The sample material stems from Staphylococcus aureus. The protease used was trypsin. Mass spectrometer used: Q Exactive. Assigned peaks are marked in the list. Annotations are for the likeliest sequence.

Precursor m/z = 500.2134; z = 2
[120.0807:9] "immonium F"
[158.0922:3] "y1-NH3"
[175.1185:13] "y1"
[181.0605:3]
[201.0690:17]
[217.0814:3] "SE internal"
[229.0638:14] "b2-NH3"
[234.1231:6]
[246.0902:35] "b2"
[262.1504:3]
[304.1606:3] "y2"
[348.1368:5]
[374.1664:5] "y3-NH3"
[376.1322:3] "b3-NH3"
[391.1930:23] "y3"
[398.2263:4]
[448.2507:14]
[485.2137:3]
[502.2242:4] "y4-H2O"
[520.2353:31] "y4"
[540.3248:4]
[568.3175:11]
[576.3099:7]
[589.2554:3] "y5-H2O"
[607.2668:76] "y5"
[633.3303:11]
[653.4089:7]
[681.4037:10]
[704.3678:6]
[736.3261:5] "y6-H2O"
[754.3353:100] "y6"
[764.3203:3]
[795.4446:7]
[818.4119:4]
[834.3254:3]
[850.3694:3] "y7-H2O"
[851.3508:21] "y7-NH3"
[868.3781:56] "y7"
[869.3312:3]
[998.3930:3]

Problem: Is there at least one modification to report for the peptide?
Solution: No.

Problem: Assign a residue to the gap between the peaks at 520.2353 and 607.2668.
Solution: It works out to 87.0315, which fits serine (S) (residue mass 87.0320).

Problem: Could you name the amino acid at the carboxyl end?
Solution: Arginine [R].

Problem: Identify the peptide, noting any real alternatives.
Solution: MNFSESER
Probability: 99%

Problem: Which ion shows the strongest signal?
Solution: m/z 754.3353 is labelled y6, which refers to the last 6 residues (FSESER), charge 1+.